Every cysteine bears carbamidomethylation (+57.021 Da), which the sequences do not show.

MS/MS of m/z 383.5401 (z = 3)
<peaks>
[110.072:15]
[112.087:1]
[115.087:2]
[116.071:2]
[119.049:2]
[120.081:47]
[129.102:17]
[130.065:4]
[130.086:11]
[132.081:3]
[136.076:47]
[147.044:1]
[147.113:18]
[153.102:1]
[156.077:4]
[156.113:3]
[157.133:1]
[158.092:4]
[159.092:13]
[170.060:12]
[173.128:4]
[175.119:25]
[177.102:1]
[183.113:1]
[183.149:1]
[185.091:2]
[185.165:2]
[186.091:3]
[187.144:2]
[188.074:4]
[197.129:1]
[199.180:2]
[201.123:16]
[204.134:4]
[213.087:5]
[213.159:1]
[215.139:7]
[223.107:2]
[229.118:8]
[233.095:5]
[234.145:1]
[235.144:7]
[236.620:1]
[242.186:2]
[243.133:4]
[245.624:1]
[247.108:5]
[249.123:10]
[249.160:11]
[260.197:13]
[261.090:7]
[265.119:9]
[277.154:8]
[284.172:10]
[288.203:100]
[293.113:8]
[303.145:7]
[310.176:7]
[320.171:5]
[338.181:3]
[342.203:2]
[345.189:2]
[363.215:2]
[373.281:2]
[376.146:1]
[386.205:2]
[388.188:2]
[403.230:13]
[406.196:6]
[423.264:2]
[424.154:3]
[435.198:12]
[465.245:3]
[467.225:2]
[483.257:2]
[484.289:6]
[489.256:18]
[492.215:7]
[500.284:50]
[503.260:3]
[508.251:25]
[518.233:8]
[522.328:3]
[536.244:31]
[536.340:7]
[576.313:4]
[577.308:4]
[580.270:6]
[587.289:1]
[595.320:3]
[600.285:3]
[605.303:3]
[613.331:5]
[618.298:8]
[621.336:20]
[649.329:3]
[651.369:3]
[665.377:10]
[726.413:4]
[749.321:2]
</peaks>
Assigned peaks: 175.119 -> y1 | 288.203 -> y2 | 403.230 -> y3 | 500.284 -> y4 | 277.154 -> y7^3 | 320.171 -> b2 | 435.198 -> b3 | 536.244 -> b4 | 649.329 -> b5 | 158.092 -> y1-NH3 | 386.205 -> y3-NH3 | 483.257 -> y4-NH3 | 303.145 -> b2-NH3 | 518.233 -> b4-H2O | 508.251 -> a4 | 621.336 -> a5 | 112.087 -> imm(R-NH3) | 136.076 -> imm(Y)
Assignment: YRDTLPDIR (0.99)
Mods: none
Elemental formula: C50H81N15O16
Mass error: -0.1 ppm
Explained intensity: 44%
Bonds covered: 7 of 8
Order not fixed by the main ion series: Y1-R2

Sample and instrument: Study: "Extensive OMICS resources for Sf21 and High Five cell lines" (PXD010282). The study's record names Spodoptera frugiperda and Trichoplusia ni. Sample details: strain: Sf21; material: cells; extract: tryptic peptides, high pH reversed-phase prefractionated; method: MaxQuant Andromeda peak list, HCD FTMS. Proteins were proteolysed with trypsin. Fragment m/z values are singly charged equivalents where a charge could be assigned, and as recorded otherwise.